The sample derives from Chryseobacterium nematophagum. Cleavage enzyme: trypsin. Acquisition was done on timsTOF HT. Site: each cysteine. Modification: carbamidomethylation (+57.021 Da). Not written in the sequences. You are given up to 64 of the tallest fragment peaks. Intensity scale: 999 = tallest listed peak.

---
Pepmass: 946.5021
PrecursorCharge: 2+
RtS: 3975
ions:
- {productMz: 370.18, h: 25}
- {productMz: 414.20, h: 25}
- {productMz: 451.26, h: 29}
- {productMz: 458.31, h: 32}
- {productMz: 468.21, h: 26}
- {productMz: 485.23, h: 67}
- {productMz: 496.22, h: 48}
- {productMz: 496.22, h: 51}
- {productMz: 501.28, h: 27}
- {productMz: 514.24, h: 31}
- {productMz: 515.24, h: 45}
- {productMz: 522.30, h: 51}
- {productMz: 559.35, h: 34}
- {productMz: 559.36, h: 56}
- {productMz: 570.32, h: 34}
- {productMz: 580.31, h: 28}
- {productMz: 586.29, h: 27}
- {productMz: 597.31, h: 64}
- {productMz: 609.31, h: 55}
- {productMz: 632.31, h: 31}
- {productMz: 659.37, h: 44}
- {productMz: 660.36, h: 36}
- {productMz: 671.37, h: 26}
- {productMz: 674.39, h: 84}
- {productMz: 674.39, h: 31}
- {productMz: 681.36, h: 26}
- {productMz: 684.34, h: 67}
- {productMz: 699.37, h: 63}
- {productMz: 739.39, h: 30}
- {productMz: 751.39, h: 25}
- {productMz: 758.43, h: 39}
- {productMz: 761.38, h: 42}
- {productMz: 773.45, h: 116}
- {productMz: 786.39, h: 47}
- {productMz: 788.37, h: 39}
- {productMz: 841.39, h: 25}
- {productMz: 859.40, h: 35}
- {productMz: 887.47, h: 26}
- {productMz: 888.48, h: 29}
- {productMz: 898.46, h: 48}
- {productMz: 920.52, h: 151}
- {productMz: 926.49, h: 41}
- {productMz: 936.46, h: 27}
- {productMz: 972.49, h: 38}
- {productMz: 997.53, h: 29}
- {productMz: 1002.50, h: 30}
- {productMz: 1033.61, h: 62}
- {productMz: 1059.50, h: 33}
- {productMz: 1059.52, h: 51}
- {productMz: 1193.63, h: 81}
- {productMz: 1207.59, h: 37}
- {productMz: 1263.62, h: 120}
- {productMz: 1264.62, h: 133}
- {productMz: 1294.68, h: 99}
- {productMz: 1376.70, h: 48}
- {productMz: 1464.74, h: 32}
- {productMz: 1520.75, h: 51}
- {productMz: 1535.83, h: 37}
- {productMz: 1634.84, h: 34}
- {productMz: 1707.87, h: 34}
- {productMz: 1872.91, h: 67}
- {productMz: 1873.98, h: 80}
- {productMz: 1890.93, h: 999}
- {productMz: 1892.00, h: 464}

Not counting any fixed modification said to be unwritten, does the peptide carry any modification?
No, nothing to report.

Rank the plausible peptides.
AIGDQLTCIFVDTGLLR
Match confidence: confident, 99%
Runners-up: none close

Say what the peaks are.
int(IGDQ) (414.20), y4 (458.31), b5-NH3 (468.21), b5 (485.23), y5 (559.36), b6-H2O (580.31), y10++ (597.31), a7 (671.37), y6 (674.39), b7-H2O (681.36), b7 (699.37), y7 (773.45), b8-H2O (841.39), b8 (859.40), y8 (920.52), b9 (972.49), y9 (1033.61), y10 (1193.63), y11 (1294.68), y13 (1535.83), y15 (1707.87), p (1892.00)

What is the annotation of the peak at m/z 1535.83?
Assignment for m/z 1535.83: y13, i.e. the last 13 residues (QLTCIFVDTGLLR), charge 1+.